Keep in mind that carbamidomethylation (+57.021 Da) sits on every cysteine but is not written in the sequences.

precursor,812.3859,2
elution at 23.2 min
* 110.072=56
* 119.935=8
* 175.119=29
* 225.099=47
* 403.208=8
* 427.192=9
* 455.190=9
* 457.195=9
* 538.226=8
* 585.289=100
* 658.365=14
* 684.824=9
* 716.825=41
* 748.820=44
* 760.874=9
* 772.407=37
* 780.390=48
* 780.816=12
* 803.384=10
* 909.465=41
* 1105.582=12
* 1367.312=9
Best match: HSTEM(ox)LHNLNQQR [99%]
Mods: oxidation on M5
Molecular formula: C65H106N24O23S
Mass error: -0.7 ppm
Intensity explained: 63%
Bond coverage: 6 of 12
Source protein: POZ-, AT hook-, and zinc finger-containing protein 1 (PATZ1, Q9HBE1)
Interpreted peaks: 110.072 immonium H | 175.119 y1 | 225.099 b2 | 427.192 a4 | 455.190 b4 | 538.226 b5-CH4SO | 658.365 y5 | 716.825 b12-NH3 2+ | 772.407 y6 | 780.390 precursor-CH4SO 2+ | 803.384 precursor-H2O 2+ | 909.465 y7 | 1105.582 y9-CH4SO

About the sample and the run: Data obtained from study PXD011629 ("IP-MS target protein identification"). The protease used was trypsin. Frag. method: HCD.